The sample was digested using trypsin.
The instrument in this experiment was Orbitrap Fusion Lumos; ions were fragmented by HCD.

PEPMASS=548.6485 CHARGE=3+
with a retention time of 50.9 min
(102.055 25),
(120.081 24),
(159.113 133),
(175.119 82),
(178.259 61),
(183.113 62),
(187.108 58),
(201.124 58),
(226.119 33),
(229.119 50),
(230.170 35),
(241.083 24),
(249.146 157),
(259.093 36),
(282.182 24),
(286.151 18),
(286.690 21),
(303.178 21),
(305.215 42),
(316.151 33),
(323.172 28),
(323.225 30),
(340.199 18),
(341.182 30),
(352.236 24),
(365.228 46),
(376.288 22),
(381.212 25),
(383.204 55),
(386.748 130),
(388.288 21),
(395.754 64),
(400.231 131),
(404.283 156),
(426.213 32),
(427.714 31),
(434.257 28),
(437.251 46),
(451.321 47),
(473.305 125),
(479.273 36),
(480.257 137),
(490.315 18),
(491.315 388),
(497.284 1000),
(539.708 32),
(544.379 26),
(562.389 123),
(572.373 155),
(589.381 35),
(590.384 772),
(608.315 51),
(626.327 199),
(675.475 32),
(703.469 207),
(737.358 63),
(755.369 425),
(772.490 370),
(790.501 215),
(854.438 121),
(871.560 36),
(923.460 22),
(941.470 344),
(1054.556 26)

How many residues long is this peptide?
Its length is 12 residues.

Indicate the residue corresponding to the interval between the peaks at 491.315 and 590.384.
Here the gap is 99.069, a match for valine (V) with its residue mass of 99.068.

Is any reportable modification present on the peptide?
Yes: a TMTpro tag on the N-terminus.

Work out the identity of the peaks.
175.119 y1 +R | 303.178 y2 +Q | 400.231 y3 +P | 497.284 y4 +P | 249.146 y4(2+) | 626.327 y5 +E | 755.369 y6 +E | 854.438 y7 +V | 941.470 y8 +S | 1054.556 y9 +I | 404.283 b1 +(tmtpro)-V | 491.315 b2 +S | 590.384 b3 +V | 703.469 b4 +I | 790.501 b5 +S | 286.151 y2-17 | 383.204 y3-17 | 479.273 y4-18 | 480.257 y4-17 | 608.315 y5-18 | 737.358 y6-18 | 923.460 y8-18 | 473.305 b2-18 | 572.373 b3-18 | 772.490 b5-18 | 871.560 b6-18 | 376.288 a1 | 562.389 a3 | 675.475 a4 | 159.113 int SV-28 | 183.113 int IS-18 | 187.108 int SV | 201.124 int IS | 226.119 int PQ | 229.119 int VE | 241.083 int EE-18 | 259.093 int EE | 316.151 int SVE | 323.172 int PPQ | 102.055 Imm-E | 305.215 tag ion

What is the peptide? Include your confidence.
1) (tmtpro)-VSVISVEEPPQR [confident, 99%]

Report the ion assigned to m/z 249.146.
The identity of the m/z 249.146 peak is y4(2+): the last 4 residues (PPQR), charge 2+.